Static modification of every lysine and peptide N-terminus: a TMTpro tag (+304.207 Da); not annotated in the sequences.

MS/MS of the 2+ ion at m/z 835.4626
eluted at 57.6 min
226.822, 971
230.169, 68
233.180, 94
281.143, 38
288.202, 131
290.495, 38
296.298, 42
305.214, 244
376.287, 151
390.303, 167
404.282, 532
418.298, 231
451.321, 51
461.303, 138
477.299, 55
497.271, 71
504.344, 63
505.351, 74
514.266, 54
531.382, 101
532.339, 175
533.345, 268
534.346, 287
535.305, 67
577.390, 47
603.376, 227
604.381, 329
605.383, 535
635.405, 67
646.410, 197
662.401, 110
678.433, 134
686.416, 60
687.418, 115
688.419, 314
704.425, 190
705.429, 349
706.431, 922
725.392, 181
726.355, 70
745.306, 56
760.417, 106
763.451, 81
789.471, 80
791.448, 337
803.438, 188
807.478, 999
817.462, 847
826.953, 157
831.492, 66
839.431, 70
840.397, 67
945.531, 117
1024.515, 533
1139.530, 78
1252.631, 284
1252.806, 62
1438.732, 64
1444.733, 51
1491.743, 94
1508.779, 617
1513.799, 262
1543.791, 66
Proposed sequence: IIDANNPNPELR
Estimated confidence: confident, 99%
Mods: only the fixed ones
Calculated mass: 1668.9120 Da
Precursor mass error: -0.8 ppm
Cleavages seen: 6 of 11
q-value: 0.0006
Protein's organism: Bdellovibrio bacteriovorus
Measured neutral mass: 1668.911 Da
Order not fixed by the main ion series: A4-N5, P7-E10, L11-R12
Assigned peaks: y2 288.202, whole tag 305.214, a1 390.303, b1 418.298, y4-NH3 497.271, b2 531.382, b3 646.410, y6 725.392, parent-NH3++ 826.953, b5 831.492, y7 839.431, b6 945.531, y9 1024.515, y10 1139.530, y11 1252.631

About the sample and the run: The origin of the sample is Bdellovibrio bacteriovorus HD100. Conditions of this sample: strain: HD100 and K-12 MG1655; material: cell pellet; genotype: wild type; medium: Ca/HEPES buffer. Proteins were cut into peptides with trypsin. These spectra were measured on Orbitrap Fusion Lumos.